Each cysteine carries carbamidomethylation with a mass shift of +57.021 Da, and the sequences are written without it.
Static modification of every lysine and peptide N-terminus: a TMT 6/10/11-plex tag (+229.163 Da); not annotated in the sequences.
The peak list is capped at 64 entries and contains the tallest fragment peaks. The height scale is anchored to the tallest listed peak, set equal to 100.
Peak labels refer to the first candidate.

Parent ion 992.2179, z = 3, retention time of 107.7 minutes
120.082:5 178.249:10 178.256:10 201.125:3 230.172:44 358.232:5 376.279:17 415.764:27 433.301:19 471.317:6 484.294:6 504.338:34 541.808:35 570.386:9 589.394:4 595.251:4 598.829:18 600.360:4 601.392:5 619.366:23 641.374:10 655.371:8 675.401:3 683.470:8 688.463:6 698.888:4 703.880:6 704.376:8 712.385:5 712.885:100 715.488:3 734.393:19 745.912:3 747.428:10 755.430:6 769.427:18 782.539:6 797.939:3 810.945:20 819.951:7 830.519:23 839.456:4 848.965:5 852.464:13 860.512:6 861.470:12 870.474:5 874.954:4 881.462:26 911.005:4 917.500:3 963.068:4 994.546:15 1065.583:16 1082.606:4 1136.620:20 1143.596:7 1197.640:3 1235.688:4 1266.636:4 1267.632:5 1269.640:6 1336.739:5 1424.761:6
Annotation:
- y1 +K, 376.28
- y2 +G, 433.30
- y3 +A, 504.34
- y4 +D, 619.37
- y5 +D, 734.39
- y6 +F, 881.46
- y7 +L, 994.55
- y8 +A, 1065.58
- y9 +A, 1136.62
- y10 +V, 1235.69
- y11 +T, 1336.74
- b1 +Q, 358.23
- b2 +K, 715.49
- b3 +D, 830.52
- b3(2+), 415.76
- b4(2+) +H, 484.29
- b5 +D, 1082.61
- b5(2+), 541.81
- b6(2+) +N, 598.83
- b7(2+) +L, 655.37
- b8 +N[Deamidated], 1424.76
- b8(2+), 712.89
- b9(2+) +I, 769.43
- b10(2+) +T, 819.95
- b11(2+) +T, 870.47
- b8-H2O(2+), 703.88
- b8-NH3(2+), 704.38
- b10-H2O(2+), 810.95
- b11-H2O(2+), 861.47
- b12-H2O(2+), 911.01
- TV internal, 201.13
- imm. F, 120.08
- tag ion, 230.17
Proposed peptides: {"QKDHDNLN[Deamidated]ITTVAALFDDAGK": "near certain"}
Modifications: deamidation on N8
Precursor error: +10.2 ppm
Bonds covered: 20 of 20
Source protein: Peptidoglycan-binding LysM (Dhaf_2242, B8FSR2)
Residues: 158-178
Species: Desulfitobacterium hafniense
Precursor neutral mass: 2973.632 Da

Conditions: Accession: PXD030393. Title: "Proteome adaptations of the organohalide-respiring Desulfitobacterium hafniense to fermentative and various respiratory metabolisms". Source species: Desulfitobacterium hafniense DCB-2. Conditions of this sample: strain: DCB-2; material: cells; extract: OFF-Gel peptide fraction; fraction: 01. Enzymatic digestion was performed using trypsin. Instrument and fragmentation method: Orbitrap Fusion Lumos, HCD.